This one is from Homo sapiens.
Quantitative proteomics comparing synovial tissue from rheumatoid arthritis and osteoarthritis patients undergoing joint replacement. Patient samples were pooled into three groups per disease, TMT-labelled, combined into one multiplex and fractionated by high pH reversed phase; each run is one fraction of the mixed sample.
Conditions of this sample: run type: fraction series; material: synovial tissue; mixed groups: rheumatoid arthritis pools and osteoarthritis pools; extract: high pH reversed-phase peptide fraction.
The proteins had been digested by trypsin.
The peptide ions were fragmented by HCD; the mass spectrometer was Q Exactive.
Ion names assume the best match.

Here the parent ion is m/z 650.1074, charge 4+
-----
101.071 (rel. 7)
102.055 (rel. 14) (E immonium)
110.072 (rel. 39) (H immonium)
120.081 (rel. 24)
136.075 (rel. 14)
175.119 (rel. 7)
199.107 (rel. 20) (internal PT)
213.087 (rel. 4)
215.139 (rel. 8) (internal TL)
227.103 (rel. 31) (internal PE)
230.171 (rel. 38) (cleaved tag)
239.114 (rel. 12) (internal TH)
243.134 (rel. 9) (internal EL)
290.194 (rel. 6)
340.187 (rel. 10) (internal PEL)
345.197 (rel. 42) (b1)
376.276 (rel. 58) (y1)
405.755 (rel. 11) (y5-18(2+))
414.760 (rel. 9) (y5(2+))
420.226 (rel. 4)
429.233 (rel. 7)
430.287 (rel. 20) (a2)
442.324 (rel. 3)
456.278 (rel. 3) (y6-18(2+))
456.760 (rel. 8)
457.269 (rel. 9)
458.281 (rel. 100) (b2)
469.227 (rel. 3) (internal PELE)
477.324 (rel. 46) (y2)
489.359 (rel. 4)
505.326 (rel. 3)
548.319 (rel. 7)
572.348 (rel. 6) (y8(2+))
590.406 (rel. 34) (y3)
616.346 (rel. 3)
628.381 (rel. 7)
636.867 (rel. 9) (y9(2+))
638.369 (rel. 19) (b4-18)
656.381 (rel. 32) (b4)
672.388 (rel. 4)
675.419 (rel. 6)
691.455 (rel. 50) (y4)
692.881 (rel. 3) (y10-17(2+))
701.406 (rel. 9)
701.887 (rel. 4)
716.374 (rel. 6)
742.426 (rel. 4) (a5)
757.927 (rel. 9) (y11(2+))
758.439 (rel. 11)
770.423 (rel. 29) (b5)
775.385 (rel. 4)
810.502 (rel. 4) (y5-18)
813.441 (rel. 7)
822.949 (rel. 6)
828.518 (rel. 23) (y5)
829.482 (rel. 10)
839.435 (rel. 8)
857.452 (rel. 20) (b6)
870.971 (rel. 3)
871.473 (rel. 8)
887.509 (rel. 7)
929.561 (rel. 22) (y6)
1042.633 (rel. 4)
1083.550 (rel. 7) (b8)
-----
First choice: (+229.16)-DIPTNSPELEETLTHTITK(+229.16)
Reliability: confident
Modified residues: a TMT 6/10/11-plex tag on the N-terminus and a TMT 6/10/11-plex tag on K19
Mass error: +0.1 ppm
Explained intensity: 78%
Cleavages seen: 14 of 18
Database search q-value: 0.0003
Taxon: Homo sapiens
Neutral mass: 2596.400 Da
Order not shown by the fragments: P3-T4, P7-E8, L9-E10, T12-L13